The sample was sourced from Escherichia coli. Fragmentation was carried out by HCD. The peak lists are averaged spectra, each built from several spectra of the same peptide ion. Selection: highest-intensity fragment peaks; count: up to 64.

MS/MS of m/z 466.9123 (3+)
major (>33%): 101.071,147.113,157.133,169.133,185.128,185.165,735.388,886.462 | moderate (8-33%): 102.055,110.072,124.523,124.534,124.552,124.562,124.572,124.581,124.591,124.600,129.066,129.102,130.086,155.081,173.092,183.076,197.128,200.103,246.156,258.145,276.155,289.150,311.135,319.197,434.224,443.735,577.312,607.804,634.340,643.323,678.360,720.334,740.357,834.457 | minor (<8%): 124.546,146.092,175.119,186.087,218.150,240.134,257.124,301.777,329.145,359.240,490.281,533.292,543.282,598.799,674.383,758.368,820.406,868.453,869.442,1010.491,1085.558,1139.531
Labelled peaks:
| m/z | ion |
|---|---|
| 147.113 | y1+ +K |
| 276.155 | y2+ +E |
| 674.383 | y5+ +REI |
| 886.462 | y7+ +PD |
| 443.735 | y7++ |
| 1085.558 | y9+ +AQ |
| 543.282 | y9++ |
| 607.804 | y10++ +E |
| 643.323 | y11++ +A |
| 185.128 | b2+ +LA |
| 1010.491 | b9+ |
| 129.102 | y1-H2O+ |
| 130.086 | y1-NH3+ |
| 258.145 | y2-H2O+ |
| 868.453 | y7-H2O+ |
| 869.442 | y7-NH3+ |
| 598.799 | y10-H2O++ |
| 157.133 | a2+ |
| 311.135 | internal-EAQ-H2O |
| 329.145 | internal-EAQ |
| 740.357 | internal-PDREIE |
| 101.071 | imm(Q) |
| 102.055 | imm(E) |
Possible peptides:
1. LAEAQPDREIEK (confidence 99%)
PTMs: none
Molecular formula: C59H99N17O22
Calculated mass: 1397.7151 Da
Matched intensity: 42%
Backbone bonds with an ion: 8 of 11
Protein: Glycine--tRNA ligase beta subunit (glyS, P00961)
Taxon: Escherichia coli
Order not fixed by the main ion series: A4-Q5, P6-D7, R8-E9